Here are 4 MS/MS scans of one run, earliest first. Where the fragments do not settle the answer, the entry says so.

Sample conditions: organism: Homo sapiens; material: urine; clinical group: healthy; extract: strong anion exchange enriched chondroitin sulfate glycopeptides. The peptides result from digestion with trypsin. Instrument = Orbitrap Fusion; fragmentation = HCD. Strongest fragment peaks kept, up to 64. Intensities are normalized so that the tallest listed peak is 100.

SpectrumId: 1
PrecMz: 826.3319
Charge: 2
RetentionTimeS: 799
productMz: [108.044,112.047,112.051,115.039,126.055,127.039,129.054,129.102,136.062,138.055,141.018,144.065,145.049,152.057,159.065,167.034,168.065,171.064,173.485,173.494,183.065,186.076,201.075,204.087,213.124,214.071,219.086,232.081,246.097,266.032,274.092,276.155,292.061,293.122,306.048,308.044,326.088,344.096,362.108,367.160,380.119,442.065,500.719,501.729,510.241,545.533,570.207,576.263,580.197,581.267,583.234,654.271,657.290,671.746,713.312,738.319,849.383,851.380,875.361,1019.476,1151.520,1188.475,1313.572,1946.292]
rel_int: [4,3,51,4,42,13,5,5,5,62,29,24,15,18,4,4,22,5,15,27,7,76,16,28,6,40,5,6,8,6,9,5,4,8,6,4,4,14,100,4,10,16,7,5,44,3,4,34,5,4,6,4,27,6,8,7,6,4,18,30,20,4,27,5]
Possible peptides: no confident match

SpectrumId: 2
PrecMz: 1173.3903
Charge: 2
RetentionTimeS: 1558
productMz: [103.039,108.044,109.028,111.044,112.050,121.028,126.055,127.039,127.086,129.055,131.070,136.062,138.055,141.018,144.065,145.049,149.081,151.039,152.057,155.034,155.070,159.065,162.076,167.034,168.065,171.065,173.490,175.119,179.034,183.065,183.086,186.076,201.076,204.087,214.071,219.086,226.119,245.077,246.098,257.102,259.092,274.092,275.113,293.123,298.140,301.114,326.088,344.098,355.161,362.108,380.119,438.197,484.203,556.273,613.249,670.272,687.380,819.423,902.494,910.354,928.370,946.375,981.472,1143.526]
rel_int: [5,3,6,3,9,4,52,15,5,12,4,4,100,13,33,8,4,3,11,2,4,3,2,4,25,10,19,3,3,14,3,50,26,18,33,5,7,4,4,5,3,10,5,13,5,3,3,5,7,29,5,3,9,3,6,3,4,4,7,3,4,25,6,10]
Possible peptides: unidentified

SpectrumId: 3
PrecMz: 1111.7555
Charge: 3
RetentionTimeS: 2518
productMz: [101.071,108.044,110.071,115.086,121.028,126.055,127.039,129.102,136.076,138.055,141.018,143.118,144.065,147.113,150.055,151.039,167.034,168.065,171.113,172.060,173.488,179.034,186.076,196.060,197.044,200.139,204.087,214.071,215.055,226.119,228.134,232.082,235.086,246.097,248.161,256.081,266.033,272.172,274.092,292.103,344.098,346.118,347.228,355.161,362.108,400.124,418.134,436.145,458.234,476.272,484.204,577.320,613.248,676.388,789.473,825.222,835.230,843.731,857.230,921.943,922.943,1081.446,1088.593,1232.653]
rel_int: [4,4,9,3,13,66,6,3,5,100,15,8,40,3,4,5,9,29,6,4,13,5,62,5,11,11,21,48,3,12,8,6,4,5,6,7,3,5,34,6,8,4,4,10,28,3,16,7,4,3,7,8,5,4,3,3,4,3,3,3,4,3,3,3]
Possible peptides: no reliable match

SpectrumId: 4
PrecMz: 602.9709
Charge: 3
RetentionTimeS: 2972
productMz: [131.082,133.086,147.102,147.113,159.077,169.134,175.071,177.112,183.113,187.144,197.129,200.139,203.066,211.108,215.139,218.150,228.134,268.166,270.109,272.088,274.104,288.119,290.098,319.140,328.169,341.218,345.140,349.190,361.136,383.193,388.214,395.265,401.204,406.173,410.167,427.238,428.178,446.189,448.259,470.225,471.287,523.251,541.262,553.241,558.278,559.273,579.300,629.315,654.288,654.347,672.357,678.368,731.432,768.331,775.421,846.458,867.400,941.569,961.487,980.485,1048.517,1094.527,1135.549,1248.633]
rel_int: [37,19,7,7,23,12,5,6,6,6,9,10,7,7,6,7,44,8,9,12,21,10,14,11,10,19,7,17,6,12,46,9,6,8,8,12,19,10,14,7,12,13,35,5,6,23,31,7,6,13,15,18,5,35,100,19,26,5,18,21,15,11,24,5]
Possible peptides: {"SADATLLSSDAPVMVMAK": "99%"}
Formula: C76H131N19O27S2; Precursor error: +0.3 ppm; Matched intensity: 70%; Order not shown by the fragments: S1-A2
Assignments: 775.42 [y(7)]; 388.21 [y(7)(2+)]; 131.08 [a(2)]; 541.26 [b(6)-H2O]; 579.30 [y(5)]; 1135.55 [y(11)]; 159.08 [b(2)]; 559.27 [b(6)]; 274.10 [b(3)]; 846.46 [y(8)]; 428.18 [b(5)-H2O]; 678.37 [y(6)]; 961.49 [y(9)]; 349.19 [y(3)]; 1048.52 [y(10)]; 672.36 [b(7)]; 448.26 [y(4)]; 290.10 [internal SSD]; 654.35 [b(7)-H2O]; 169.13 [internal PV-CO]; 272.09 [internal SSD-H2O]; 427.24 [internal PVMV]; 383.19 [internal DAPV]; 446.19 [b(5)]; 328.17 [internal PVM]; 200.14 [y(2)-H2O]; 288.12 [internal DAT]; 197.13 [internal PV]; 270.11 [internal DAT-H2O]; 268.17 [internal APV]; 218.15 [y(2)]; 629.32 [internal PVMVMA]; 147.11 [y(1)]; 345.14 [b(4)]; 203.07 [internal SD]; 558.28 [internal PVMVM]; 215.14 [internal TL]; 361.14 [internal SSDA]; 401.20 [internal DATL]; 187.14 [internal TL-CO]; 1248.63 [y(12)]; 175.07 [internal SS]